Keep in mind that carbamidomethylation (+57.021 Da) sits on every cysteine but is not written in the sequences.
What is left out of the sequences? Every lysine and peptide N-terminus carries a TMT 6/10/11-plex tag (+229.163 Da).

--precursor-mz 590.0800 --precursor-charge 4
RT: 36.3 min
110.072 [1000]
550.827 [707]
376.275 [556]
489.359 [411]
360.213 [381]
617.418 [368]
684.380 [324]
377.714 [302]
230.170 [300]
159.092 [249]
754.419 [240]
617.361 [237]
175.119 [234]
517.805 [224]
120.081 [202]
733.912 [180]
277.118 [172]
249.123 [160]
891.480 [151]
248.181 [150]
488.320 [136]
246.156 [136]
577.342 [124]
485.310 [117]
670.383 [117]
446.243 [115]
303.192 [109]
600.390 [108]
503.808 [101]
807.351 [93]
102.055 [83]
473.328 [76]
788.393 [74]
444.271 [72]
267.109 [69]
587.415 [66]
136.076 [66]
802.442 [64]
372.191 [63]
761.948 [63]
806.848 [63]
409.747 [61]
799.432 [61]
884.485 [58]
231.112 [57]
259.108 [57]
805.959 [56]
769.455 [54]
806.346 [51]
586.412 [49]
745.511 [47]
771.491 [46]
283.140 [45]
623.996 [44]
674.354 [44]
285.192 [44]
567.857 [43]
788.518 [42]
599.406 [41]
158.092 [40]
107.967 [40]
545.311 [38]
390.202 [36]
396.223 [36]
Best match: KGENFFWVHHQ[+0.9840]LTVR [0.99]
Modified residues: deamidation on Q11
Explained intensity: 45%
Source protein: Hemocyanin subunit 6 (K4EJG5)
Residues: 251-265
Identified fragments: 102.06 E immonium, 110.07 H immonium, 120.08 F immonium, 158.09 y(1)-NH3, 159.09 W immonium, 175.12 y(1), 230.17 cleaved tag, 267.11 internal HQ[+0.9840], 377.71 y(6)(2+), 444.27 b(4)(2+), 446.24 y(7)(2+), 488.32 y(4), 517.81 b(5)(2+), 617.36 y(5), 624.00 b(11)(3+), 684.38 b(7)(2+), 733.91 b(8)(2+), 754.42 y(6), 802.44 b(9)(2+), 891.48 y(7)

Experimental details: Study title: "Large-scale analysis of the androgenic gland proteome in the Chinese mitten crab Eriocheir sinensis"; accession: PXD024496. The sample was obtained from Eriocheir sinensis. Sample conditions: material: androgenic gland. Proteolysis: trypsin. MS instrument: Q Exactive HF | fragmentation: HCD.